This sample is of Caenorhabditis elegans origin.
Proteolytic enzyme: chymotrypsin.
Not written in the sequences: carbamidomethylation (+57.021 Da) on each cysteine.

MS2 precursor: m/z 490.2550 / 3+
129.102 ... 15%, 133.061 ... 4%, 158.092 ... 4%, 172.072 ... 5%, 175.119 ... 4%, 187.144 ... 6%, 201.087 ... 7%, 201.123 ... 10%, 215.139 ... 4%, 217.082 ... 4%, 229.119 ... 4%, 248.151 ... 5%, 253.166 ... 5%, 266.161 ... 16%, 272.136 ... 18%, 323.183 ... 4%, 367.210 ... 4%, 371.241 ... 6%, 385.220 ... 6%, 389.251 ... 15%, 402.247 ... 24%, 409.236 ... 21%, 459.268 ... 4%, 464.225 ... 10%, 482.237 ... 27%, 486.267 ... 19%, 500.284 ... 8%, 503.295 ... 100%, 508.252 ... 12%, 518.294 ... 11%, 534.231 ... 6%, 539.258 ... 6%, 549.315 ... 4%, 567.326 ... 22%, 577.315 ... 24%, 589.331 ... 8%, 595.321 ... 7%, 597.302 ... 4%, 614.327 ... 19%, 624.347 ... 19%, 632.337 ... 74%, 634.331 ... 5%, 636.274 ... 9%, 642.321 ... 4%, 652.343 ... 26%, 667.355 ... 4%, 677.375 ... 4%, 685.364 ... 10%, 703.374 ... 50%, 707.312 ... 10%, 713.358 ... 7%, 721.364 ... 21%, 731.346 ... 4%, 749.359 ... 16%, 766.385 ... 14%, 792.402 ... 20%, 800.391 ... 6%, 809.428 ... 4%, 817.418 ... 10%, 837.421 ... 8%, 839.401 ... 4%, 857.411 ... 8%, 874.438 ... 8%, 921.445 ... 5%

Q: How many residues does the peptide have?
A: The peptide has 13 residues.

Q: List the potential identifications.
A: HKTDLGNAETIRN
Certainty: near certain

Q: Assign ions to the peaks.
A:
133.061	y1
172.072	GN internal
187.144	TI-CO internal
201.087	AE internal
201.123	DL-CO internal
215.139	TI internal
217.082	TD internal
229.119	DL internal
248.151	b2-H2O
266.161	b2
272.136	y2-NH3
367.210	b3
371.241	TIR internal
385.220	y3-NH3
402.247	y3
464.225	b4-H2O
482.237	b4
486.267	y4-NH3
500.284	ETIR internal
503.295	y4
567.326	a5
577.315	b5-H2O
595.321	b5
614.327	y5-H2O
624.347	a6
632.337	y5
634.331	b6-H2O
652.343	b6
685.364	y6-H2O
703.374	y6
749.359	b7-NH3
766.385	b7
800.391	y7-NH3
809.428	a8
817.418	y7
837.421	b8
857.411	y8-NH3
874.438	y8

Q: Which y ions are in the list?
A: y1, y3, y4, y5, y6, y7 and y8.